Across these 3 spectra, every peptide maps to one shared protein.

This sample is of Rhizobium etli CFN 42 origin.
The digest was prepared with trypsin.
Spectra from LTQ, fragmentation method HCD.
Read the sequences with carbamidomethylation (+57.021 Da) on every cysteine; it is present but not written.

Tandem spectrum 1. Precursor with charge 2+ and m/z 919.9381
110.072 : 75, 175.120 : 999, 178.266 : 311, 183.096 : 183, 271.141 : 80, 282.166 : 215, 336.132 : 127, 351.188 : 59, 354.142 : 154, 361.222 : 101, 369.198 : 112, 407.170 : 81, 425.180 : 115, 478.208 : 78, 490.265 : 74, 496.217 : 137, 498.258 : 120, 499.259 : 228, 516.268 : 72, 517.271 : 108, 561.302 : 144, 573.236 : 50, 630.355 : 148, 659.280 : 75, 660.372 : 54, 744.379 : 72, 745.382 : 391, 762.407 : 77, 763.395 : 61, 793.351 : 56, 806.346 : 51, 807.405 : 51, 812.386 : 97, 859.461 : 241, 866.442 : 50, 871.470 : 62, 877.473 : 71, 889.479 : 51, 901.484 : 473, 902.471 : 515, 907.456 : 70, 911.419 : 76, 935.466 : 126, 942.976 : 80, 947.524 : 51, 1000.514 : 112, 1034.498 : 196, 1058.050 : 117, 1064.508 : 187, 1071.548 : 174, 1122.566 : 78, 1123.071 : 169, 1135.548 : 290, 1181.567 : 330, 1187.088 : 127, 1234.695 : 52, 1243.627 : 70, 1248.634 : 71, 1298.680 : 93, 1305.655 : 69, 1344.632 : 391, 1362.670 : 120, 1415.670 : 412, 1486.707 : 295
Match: ISEM[Oxidation]GGLAEQM[Oxidation]VAESVR (99%)
Peak assignments:
- y1, 175.120
- y10, 1135.548
- y9, 1064.508
- y10-CH4SO, 1071.548
- y5, 561.302
- y8, 935.466
- y13, 1362.670
- y9-CH4SO, 1000.514
- y3, 361.222
- y13-CH4SO, 1298.680
- parent-NH3++, 911.419
- y4, 490.265
- y11, 1248.634
- y12, 1305.655
- y8-CH4SO, 871.470
- y6, 660.372
- y7, 807.405
- b6-H2O, 573.236
Likely also present: ESHAAYFLQEQEMTR (2+), giving b3 354.142, b4 425.180, b5 496.217, b6 659.280, y6 793.351, b7 806.346, y8 1034.498, y9 1181.567, y10 1344.632, y11 1415.670, y12 1486.707

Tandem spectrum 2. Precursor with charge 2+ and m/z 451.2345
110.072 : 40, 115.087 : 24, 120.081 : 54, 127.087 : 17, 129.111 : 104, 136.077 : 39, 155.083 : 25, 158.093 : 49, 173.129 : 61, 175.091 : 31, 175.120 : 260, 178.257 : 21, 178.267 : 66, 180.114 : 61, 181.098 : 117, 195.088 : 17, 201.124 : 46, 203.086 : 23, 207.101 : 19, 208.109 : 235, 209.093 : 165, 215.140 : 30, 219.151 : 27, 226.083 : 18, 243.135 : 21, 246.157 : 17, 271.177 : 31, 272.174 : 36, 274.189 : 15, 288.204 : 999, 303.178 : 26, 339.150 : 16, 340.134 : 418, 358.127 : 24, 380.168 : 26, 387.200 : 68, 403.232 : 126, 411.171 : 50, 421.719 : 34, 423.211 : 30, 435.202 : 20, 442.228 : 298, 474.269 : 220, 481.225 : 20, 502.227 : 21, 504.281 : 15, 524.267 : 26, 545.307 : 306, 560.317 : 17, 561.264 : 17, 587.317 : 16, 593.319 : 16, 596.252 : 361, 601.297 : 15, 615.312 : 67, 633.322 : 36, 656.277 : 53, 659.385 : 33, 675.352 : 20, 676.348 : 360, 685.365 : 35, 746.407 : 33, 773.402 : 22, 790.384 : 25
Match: QPMAADLR (99%)
Peak assignments:
- y2, 288.204
- b3-NH3, 340.134
- b6-H2O, 596.252
- y6, 676.348
- y5, 545.307
- parent-H2O++, 442.228
- y1, 175.120
- b2-H2O, 208.109
- y4, 474.269
- b2-NH3, 209.093
- y3, 403.232
- y7++, 387.200
- b4-NH3, 411.171
- y1-NH3, 158.093
- MA-CO internal, 175.091
- y2-NH3, 271.177
- MA internal, 203.086
- y7, 773.402
- b5-H2O, 481.225
- b3-H2O, 339.150

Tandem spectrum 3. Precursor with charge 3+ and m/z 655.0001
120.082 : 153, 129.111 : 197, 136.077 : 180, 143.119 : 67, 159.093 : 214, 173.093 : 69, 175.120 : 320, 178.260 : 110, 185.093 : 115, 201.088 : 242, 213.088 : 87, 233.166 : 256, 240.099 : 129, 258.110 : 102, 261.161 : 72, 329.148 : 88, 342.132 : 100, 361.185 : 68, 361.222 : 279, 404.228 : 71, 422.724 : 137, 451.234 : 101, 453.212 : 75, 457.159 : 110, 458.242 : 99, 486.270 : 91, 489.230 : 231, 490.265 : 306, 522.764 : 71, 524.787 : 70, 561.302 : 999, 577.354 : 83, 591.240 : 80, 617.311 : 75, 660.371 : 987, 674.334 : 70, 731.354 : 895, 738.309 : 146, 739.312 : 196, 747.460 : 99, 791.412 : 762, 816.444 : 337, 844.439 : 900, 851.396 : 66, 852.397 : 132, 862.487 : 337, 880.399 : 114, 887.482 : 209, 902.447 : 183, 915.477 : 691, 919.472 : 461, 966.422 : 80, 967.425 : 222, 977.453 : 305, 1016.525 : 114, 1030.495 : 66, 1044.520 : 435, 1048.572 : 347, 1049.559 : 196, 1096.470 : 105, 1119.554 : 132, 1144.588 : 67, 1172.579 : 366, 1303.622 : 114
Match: RISEMGGLAEQMVAESVR (99%)
Peak assignments:
- y5, 561.302
- y6, 660.371
- b8, 844.439
- b7, 731.354
- y7, 791.412
- b9, 915.477
- y8, 919.472
- b10, 1044.520
- b11, 1172.579
- a8, 816.444
- y1, 175.120
- y4, 490.265
- y3, 361.222
- AE internal, 201.088
- a9, 887.482
- y8-NH3, 902.447
- b8++, 422.724
- y10, 1119.554
- EQ-H2O internal, 240.099
- a10, 1016.525
- b12, 1303.622
- EQ internal, 258.110
- y8-H2O++, 451.234
- b9++, 458.242
- b4, 486.270
- AEQ internal, 329.148
- b5, 617.311
- b10++, 522.764
- b6, 674.334
- AE-CO internal, 173.093
- a11, 1144.588
- y9-H2O, 1030.495

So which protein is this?
Phosphate-specific transport system accessory protein PhoU (phoU, Q2KCV4).

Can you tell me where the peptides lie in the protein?
RISEMGGLAEQMVAESVR (20-37), ISEMGGLAEQMVAESVR (21-37), QPMAADLR (76-83).

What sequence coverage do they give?
The peptides include 26 of the 237 residues of the protein (11%).